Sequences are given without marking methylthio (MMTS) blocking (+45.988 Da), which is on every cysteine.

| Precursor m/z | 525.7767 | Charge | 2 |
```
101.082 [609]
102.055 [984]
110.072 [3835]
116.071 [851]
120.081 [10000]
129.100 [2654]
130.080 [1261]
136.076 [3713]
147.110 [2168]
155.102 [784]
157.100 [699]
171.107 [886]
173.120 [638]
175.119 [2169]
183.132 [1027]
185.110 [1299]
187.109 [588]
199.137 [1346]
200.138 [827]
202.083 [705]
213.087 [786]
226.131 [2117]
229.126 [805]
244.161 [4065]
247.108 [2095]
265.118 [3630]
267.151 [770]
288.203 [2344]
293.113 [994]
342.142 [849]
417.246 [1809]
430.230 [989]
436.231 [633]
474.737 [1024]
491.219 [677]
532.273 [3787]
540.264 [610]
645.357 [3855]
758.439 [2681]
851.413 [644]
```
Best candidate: EYLLDEIR
Certainty: 0.99
Runners-up: none close
Intensity explained: 36%
Taxon: Campylobacter jejuni
Fragment assignments: 102.055 = a1, 136.076 = immonium Y, 175.119 = y1, 265.118 = a2, 288.203 = y2, 293.113 = b2, 417.246 = y3, 532.273 = y4, 645.357 = y5, 758.439 = y6

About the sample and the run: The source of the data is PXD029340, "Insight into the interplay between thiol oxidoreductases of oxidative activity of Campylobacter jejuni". Taxon: Campylobacter jejuni subsp. jejuni 81116. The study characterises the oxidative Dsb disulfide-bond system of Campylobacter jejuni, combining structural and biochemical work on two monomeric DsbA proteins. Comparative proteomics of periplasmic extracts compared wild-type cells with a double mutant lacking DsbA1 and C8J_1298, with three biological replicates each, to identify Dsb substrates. Sample details: strain: 81116; genome: CP000814; material: cells; extract: periplasmic proteins (osmotic shock, TCA precipitation); medium: BHI with 5% fetal bovine serum; time: 16-18 h; setting: microaerobic, 37 °C. The digesting enzyme was trypsin. MS/MS acquired on Q Exactive.